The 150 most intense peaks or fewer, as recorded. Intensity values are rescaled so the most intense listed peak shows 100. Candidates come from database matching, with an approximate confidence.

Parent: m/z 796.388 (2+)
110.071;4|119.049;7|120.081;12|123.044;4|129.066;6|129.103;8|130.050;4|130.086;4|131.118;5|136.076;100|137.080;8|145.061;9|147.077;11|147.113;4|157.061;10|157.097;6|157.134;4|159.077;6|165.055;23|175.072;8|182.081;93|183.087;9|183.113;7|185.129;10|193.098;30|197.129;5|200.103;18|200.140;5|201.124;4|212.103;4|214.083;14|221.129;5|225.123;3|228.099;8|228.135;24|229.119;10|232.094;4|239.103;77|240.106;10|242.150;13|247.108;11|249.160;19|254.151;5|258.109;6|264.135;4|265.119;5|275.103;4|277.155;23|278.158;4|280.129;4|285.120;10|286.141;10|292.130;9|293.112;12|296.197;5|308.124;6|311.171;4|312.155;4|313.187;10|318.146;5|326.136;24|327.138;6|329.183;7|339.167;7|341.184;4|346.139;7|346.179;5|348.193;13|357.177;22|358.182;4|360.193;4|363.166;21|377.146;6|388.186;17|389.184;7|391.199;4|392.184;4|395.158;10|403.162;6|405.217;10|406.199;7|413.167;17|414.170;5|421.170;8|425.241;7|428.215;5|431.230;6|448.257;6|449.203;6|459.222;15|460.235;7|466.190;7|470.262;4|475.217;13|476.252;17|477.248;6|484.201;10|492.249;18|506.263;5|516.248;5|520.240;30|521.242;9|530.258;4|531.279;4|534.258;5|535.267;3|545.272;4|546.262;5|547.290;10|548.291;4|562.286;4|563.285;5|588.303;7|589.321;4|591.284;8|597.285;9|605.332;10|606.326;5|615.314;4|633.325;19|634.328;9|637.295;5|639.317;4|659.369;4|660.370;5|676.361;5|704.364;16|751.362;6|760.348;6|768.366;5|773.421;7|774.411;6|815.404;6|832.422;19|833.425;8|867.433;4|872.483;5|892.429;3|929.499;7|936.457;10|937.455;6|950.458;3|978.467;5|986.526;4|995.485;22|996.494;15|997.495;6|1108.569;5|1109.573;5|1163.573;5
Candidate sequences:
1. AGVEYIAQYLASSGY (very high, 99%)
Modifications: none
Chemical formula: C73H106N16O24
Calculated monoisotopic mass: 1590.7566 Da
Matched intensity: 67%
Bond coverage: 13 of 14
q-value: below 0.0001
Observed mass: 1590.761 Da
Order not fixed by the main ion series: A1-G2
Labelled peaks: 129.066 is b2, 129.103 is int GV-CO, 136.076 is imm. Y, 137.080 is imm. Y isotope, 145.061 is int SG, 147.077 is int SS-CO, 157.061 is int SS-H2O, 157.097 is int GV, 157.134 is int IA-CO, 159.077 is int AS, 175.072 is int SS, 182.081 is y1, 183.087 is y1 isotope, 185.129 is int IA, 200.103 is int AQ, 200.140 is a3, 201.124 is int VE-CO, 214.083 is int SSG-H2O, 228.135 is b3, 229.119 is int VE, 232.094 is int SSG, 239.103 is y2, 240.106 is y2 isotope, 249.160 is int YI-CO, 264.135 is int QY-CO, 265.119 is int EY-CO, 275.103 is int EY-H2O, 277.155 is int YI, 278.158 is int YI isotope, 286.141 is int GVE, 292.130 is int QY, 293.112 is int EY, 308.124 is y3-H2O, 313.187 is int IAQ, 326.136 is y3, 327.138 is y3 isotope, 329.183 is a4, 339.167 is b4-H2O, 348.193 is int YIA, 357.177 is b4, 358.182 is b4 isotope, 363.166 is int AQY, 388.186 is int EYI-H2O, 392.184 is int VEY, 395.158 is y4-H2O, 405.217 is int QYL, 406.199 is int EYI, 413.167 is y4, 414.170 is y4 isotope, 449.203 is int GVEY, 466.190 is y5-H2O, 476.252 is int YIAQ, 484.201 is y5, 492.249 is a5, 520.240 is b5, 521.242 is b5 isotope, 597.285 is y6, 605.332 is a6, 615.314 is b6-H2O, 633.325 is b6, 634.328 is b6 isotope, 704.364 is b7, 760.348 is y7, 832.422 is b8, 833.425 is b8 isotope, 978.467 is b9-NH3, 995.485 is b9, 996.494 is b9 isotope, 997.495 is b9 2nd isotope, 1108.569 is b10, 1109.573 is b10 isotope

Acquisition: The protease used was trypsin. The peptide ions were fragmented by HCD.